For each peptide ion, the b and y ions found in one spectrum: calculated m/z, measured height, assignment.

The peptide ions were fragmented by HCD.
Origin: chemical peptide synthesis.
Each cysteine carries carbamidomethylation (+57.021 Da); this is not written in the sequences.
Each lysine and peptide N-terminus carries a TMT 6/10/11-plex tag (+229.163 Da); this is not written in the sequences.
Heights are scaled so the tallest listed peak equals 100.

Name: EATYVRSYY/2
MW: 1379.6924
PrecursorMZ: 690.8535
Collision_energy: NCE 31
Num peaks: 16
182.081 14 y1
345.145 16 y2
359.213 50 b1
430.250 22 b2
432.177 3 y3
475.269 68 b6^2+
518.785 29 b7^2+
531.298 30 b3
588.278 7 y4
600.317 40 b8^2+
687.346 13 y5
694.361 100 b4
793.429 56 b5
850.409 17 y6
951.457 30 y7
1022.494 86 y8

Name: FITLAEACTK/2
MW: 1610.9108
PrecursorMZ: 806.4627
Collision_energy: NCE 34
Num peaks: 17
376.276 34 y1
377.239 100 b1
477.323 27 y2
490.323 70 b2
591.370 64 b3
637.354 38 y3
704.454 50 b4
708.391 57 y4
775.492 45 b5
837.434 43 y5
904.534 37 b6
908.471 56 y6
975.571 18 b7
1021.555 26 y7
1122.603 43 y8
1135.602 7 b8
1235.687 22 y9

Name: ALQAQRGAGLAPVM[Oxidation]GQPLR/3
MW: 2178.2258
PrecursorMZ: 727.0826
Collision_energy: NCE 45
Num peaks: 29
175.119 100 y1
257.161 5 y4^2+
288.203 4 y2
301.207 68 b1
385.256 38 y3
414.291 55 b2
449.277 11 b6^2+
477.788 3 b7^2+
513.314 11 y4
541.817 38 b9^2+
542.350 83 b3
570.336 38 y5
598.359 67 b10^2+
613.387 46 b4
633.878 95 b11^2+
682.404 23 b12^2+
717.371 2 y6
731.938 20 b13^2+
741.446 31 b5
805.456 1 b14^2+
816.440 3 y7
833.967 1 b15^2+
897.547 4 b6
913.492 2 y8
1025.605 1 b8
1082.627 12 b9
1195.711 8 b10
1266.748 13 b11
1462.869 3 b13

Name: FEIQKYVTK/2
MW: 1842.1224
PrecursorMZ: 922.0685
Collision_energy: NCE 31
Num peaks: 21
376.276 100 y1
377.239 30 b1
477.323 73 y2
506.281 65 b2
548.860 7 y5^2+
552.845 5 b5^2+
576.392 33 y3
612.889 10 y6^2+
619.365 34 b3
669.431 18 y7^2+
683.910 9 b7^2+
733.953 9 y8^2+
739.455 41 y4
747.424 24 b4
1096.713 22 y5
1104.682 34 b5
1224.772 18 y6
1267.745 17 b6
1337.856 10 y7
1366.813 18 b7
1466.898 8 y8

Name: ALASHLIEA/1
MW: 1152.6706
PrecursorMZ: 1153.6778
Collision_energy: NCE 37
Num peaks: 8
301.207 51 b1
414.291 70 b2
485.328 83 b3
572.361 100 b4
582.325 3 y5
709.419 97 b5
822.503 38 b6
935.588 11 b7

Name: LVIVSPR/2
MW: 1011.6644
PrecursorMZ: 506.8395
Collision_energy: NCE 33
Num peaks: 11
175.119 46 y1
272.172 31 y2
343.254 89 b1
359.204 14 y3
442.323 79 b2
458.272 24 y4
555.407 99 b3
571.356 47 y5
654.475 85 b4
670.425 89 y6
741.507 100 b5

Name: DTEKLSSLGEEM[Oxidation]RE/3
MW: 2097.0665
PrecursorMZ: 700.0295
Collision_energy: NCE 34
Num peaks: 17
148.060 10 y1
304.162 25 y2
345.197 85 b1
446.245 15 b2
451.197 30 y3
466.776 70 b4^2+
523.318 55 b5^2+
566.834 55 b6^2+
575.287 30 b3
580.240 10 y4
610.350 75 b7^2+
666.892 60 b8^2+
695.403 65 b9^2+
759.924 100 b10^2+
766.304 5 y6
824.446 85 b11^2+
897.963 5 b12^2+

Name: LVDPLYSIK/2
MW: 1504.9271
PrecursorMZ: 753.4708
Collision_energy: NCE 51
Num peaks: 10
343.254 100 b1
376.276 40 y1
442.323 26 b2
489.360 10 y2
557.350 67 b3
576.392 11 y3
654.402 6 b4
767.486 4 b5
852.539 2 y5
949.592 3 y6

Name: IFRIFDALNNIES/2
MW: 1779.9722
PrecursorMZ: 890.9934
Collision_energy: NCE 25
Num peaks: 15
235.092 2 y2
343.254 3 b1
348.177 3 y3
511.305 9 b6^2+
576.262 2 y5
603.366 3 b8^2+
660.387 6 b9^2+
717.409 37 b10^2+
760.384 5 y7
773.951 77 b11^2+
838.472 100 b12^2+
1021.603 13 b6
1092.640 2 b7
1205.724 4 b8
1319.767 2 b9

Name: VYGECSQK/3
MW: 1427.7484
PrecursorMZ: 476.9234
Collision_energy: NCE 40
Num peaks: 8
376.276 100 y1
492.302 70 b2
504.334 45 y2
549.323 35 b3
591.366 64 y3
678.366 39 b4
751.397 32 y4
880.440 2 y5

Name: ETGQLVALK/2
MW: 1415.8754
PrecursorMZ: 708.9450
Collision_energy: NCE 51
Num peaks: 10
359.213 72 b1
376.276 30 y1
460.260 30 b2
489.360 8 y2
517.282 45 b3
560.397 10 y3
645.341 100 b4
659.465 3 y4
758.425 22 b5
857.493 5 b6